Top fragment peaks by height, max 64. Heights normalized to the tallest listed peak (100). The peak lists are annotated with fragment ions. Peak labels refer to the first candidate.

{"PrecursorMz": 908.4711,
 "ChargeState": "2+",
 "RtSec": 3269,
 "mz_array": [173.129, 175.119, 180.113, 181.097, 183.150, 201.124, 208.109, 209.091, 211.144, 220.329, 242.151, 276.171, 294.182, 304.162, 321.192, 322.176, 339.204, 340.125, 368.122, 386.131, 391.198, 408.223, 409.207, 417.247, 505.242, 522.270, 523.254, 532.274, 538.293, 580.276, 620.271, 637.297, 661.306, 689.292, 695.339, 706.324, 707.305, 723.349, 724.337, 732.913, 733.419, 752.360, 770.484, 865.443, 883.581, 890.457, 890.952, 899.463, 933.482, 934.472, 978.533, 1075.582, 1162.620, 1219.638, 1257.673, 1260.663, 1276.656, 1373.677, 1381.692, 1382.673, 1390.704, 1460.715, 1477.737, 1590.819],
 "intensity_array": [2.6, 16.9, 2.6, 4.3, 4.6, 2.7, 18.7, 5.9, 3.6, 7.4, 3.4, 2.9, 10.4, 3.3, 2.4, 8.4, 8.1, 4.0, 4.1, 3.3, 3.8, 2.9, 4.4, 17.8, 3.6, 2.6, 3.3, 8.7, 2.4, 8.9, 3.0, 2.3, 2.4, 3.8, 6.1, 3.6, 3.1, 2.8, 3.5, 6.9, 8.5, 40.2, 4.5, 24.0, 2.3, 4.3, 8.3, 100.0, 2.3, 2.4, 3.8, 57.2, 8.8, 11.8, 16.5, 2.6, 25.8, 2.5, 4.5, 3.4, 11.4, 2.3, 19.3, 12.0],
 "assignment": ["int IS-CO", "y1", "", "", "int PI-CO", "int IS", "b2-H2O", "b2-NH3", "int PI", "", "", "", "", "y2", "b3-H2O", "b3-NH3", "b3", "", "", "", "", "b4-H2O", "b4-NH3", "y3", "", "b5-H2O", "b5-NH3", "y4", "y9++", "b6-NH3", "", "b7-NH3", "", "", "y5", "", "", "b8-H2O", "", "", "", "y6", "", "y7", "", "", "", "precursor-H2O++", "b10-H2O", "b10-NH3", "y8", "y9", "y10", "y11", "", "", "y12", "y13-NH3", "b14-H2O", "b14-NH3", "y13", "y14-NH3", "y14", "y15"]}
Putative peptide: QPISNGGSPIIGYDIER [probable, 90%]
Modifications: none; Formula: C79H126N22O27; Precursor error: +6.3 ppm; Matched intensity: 79%; Source protein: Bent, isoform F (bt, D1YSG0); Species: Drosophila melanogaster; Precursor neutral mass: 1814.928 Da; Order taken from the database: Q1-P2

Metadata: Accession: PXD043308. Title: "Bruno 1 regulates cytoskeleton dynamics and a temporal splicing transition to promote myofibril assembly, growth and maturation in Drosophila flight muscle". Taxon: Drosophila melanogaster. Conditions of this sample: material: flight muscle. Peptides were produced with trypsin as the protease. Acquisition details: instrument Q Exactive HF, fragmentation HCD.